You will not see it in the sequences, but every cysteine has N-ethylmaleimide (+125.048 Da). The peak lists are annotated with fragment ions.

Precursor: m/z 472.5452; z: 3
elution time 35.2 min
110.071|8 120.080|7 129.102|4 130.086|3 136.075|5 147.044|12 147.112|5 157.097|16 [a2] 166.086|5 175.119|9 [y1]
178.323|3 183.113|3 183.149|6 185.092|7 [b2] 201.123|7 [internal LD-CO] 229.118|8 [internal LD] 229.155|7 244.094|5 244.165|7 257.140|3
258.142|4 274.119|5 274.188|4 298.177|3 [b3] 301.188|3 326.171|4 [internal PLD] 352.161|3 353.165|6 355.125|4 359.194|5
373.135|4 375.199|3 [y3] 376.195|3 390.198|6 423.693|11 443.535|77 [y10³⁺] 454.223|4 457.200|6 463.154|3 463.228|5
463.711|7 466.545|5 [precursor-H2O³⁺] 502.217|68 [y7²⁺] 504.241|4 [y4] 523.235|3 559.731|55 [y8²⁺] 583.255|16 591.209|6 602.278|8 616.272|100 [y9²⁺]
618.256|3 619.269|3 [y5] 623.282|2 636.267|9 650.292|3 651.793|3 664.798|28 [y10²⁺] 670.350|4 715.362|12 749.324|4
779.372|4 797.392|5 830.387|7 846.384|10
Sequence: SPLDCRDEAER, probability 99%
Molecular formula: C56H90N18O23S
Share of listed intensity explained: 60%
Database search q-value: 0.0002
From protein: BY PROTMAP: gi|472588509|gb|EMS25981.1| DUF1690 domain protein [Rhodosporidium toruloides NP11] gi|647396301|emb|CDR38346.1| RHTO0S03e08504g1_1 [Rhodosporidium toruloides] (FGENESH: predicted gene_1.517, A0A0K3CBY5)
Residues: 156-166
Precursor neutral mass: 1414.614 Da

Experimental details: Species in the dataset: Yarrowia lipolytica and Rhodotorula toruloides. Experimental condition: strain: IFO0880; material: cells; method: label-free data-dependent acquisition, Orbitrap Fusion Lumos. Digested with trypsin. The data were collected using HCD fragmentation.